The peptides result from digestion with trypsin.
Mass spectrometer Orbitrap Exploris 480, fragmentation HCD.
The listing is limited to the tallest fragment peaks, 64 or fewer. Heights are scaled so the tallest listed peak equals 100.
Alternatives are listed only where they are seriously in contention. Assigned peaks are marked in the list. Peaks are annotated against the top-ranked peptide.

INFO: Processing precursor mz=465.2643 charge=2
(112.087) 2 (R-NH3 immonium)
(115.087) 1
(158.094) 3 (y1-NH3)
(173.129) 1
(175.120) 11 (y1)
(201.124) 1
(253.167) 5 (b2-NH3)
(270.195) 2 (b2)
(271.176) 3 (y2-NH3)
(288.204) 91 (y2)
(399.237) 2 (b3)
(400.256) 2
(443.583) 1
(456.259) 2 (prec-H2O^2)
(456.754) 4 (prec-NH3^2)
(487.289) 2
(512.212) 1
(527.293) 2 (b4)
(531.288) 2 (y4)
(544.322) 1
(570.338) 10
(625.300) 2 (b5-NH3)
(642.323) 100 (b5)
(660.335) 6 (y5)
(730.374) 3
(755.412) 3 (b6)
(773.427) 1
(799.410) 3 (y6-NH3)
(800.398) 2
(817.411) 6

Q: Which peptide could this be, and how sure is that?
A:
1. LREQDIR | very high, 99%

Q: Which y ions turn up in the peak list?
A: y1, y2, y4 and y5.

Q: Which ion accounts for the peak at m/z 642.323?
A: For m/z 642.323, the assignment is b5: the first 5 residues (LREQD), charge 1+.

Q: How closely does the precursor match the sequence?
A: Against the calculated m/z of 465.2618, the error is +5.4 ppm.